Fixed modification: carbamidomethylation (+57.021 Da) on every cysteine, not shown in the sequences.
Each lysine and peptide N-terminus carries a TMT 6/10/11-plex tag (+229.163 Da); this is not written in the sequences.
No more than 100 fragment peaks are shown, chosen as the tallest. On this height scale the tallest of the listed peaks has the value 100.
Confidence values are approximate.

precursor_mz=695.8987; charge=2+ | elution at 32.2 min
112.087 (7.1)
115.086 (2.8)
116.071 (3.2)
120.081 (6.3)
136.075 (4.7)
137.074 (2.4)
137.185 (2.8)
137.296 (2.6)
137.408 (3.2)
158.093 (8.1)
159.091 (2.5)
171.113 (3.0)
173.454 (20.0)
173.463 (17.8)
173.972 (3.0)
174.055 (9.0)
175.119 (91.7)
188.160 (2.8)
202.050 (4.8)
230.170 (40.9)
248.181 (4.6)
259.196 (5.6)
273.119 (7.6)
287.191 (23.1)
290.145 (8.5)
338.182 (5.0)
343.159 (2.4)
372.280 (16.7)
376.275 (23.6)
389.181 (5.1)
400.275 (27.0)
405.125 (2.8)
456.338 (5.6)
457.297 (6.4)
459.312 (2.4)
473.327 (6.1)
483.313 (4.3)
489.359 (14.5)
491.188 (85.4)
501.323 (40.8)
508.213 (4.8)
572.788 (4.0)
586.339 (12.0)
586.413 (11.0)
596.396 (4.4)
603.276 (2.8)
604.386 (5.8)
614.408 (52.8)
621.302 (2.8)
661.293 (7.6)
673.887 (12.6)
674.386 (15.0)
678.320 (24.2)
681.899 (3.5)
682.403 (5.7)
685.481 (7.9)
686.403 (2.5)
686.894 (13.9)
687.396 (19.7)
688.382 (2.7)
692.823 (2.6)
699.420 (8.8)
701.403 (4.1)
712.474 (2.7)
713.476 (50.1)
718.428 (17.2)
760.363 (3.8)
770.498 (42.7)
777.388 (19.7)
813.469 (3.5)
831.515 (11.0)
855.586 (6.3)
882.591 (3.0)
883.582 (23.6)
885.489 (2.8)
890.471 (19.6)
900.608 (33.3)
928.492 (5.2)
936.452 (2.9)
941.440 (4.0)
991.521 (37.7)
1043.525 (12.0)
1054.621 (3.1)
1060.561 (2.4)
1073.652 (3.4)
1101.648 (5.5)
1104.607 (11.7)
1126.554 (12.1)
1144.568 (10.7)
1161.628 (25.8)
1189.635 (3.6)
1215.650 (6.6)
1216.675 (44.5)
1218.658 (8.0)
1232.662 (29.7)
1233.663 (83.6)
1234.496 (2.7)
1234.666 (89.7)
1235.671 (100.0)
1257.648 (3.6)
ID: GLTLVGLW(diox)DR
Chance of being right: 0.90
Alternative assignments: none in contention
Monoisotopic mass: 1389.7819 Da; Explained intensity: 53%; Neutral mass: 1389.783 Da; Order taken from the database: none
Identified fragments: 112.09: immonium R-NH3, 158.09: y1-NH3, 159.09: immonium W, 171.11: GL internal, 175.12: y1, 230.17: intact tag, 259.20: a1, 273.12: y2-NH3, 287.19: b1, 290.15: y2, 372.28: a2, 389.18: GLW(diox) internal, 400.28: b2, 473.33: a3, 483.31: b3-H2O, 491.19: y3-NH3, 501.32: b3, 508.21: y3, 586.41: a4, 596.40: b4-H2O, 614.41: b4, 621.30: y4, 661.29: y5-NH3, 678.32: y5, 685.48: a5, 686.89: precursor-H2O 2+, 687.40: precursor-H2O 2+ isotope, 713.48: b5, 760.36: y6-NH3, 770.50: b6, 777.39: y6, 855.59: a7, 883.58: b7, 890.47: y7, 991.52: y8, 1073.65: a8, 1101.65: b8, 1104.61: y9, 1216.68: b9

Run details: Taxonomy: Homo sapiens. Conditions of this sample: material: sperm from semen; clinical group: normal. Peptides were produced with trypsin as the protease. Instrument: Orbitrap Fusion; fragmentation: HCD.